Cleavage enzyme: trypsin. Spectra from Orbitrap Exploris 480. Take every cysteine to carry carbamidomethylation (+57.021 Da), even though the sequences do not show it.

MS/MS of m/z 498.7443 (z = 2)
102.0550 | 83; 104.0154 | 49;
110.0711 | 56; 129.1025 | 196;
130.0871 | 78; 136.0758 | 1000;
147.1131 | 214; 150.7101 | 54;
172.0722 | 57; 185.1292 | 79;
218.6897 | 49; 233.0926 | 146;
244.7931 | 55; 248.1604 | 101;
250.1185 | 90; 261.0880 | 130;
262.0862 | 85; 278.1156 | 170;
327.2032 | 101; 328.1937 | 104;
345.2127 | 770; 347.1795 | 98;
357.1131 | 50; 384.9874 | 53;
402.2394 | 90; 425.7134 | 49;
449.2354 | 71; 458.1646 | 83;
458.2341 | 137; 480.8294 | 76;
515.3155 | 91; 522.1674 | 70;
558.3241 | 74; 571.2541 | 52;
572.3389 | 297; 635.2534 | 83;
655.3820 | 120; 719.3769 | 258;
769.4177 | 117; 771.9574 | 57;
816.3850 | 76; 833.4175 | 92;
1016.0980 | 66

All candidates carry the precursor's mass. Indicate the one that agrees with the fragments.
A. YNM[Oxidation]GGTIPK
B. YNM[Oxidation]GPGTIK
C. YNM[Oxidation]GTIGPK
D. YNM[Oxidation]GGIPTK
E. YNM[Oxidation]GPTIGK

D.

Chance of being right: 0.99
Peak assignments: y1 +K 147.1131, y2 +T 248.1604, y3 +P 345.2127, y5 +GI 515.3155, y6 +G 572.3389, y7 +M[Oxidation] 719.3769, y8 +N 833.4175, b2 +YN 278.1156, y1-H2O 129.1025, y1-NH3 130.0871, y3-H2O 327.2032, y8-CH4SO 769.4177, y8-NH3 816.3850, b2-NH3 261.0880, b5-NH3 522.1674, b6-NH3 635.2534, a2 250.1185, NM[Oxidation] internal 262.0862, imm. Y 136.0758